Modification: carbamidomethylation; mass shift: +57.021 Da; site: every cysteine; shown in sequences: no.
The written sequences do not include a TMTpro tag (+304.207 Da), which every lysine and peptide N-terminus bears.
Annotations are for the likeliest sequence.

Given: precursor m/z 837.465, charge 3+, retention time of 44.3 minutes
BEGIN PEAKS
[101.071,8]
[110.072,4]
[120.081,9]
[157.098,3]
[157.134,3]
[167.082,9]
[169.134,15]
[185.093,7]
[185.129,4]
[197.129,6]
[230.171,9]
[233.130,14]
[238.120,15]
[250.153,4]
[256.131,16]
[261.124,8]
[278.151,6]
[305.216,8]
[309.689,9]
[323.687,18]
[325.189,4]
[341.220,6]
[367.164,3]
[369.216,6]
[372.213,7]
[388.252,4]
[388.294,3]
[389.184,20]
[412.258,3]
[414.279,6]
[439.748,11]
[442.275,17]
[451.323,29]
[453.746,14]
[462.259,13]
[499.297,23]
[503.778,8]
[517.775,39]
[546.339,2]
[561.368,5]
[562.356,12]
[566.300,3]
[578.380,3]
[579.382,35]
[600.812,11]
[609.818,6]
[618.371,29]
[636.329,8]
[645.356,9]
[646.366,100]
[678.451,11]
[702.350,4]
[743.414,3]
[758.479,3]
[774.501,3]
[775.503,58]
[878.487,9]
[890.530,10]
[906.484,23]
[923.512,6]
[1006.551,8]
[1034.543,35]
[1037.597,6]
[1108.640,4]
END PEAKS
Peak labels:
y1+ 451.323
y2+ 579.382
y3+ 678.451
y4+ 775.503
y4++ 388.252
y5+ 890.530
y6+ 1037.597
y7+ 1108.640
y15++ 1006.551
b1+ 442.275
b2+ 499.297
b2++ 250.153
b3+ 646.366
b3++ 323.687
b4+ 743.414
b4++ 372.213
b5+ 906.484
b5++ 453.746
b6+ 1034.543
b6++ 517.775
b7++ 566.300
b8++ 609.818
y2-H2O+ 561.368
y2-NH3+ 562.356
y4-NH3+ 758.479
b8-H2O++ 600.812
b9-H2O++ 636.329
a1+ 414.279
a3+ 618.371
a5+ 878.487
int PS-CO 157.098
int AL-CO 157.134
int PS-H2O 167.082
int PV-CO 169.134
int PS 185.093
int AL 185.129
int PV 197.129
int PY-CO 233.130
int PSA-H2O 238.120
int PSA 256.131
int PY 261.124
int PVQ 325.189
int PSAL 369.216
int PYQ 389.184
Imm-Q 101.071
Imm-H 110.072
Imm-F 120.081
cleaved tag 305.216
Top hit: HGFPYQPSALAFDPVQK, probability 99%
Modifications: only the fixed ones; Elemental formula: C106[13C]14H178N24[15N]4O30; Calculated monoisotopic mass: 2509.3615 Da; Explained intensity: 88%; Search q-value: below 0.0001; Species: Mus musculus; Order not fixed by the main ion series: A9-L10

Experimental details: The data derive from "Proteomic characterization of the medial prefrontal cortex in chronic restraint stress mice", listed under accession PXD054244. The biological material was derived from Mus musculus. Digested with trypsin. Acquisition was done on Orbitrap Fusion Lumos.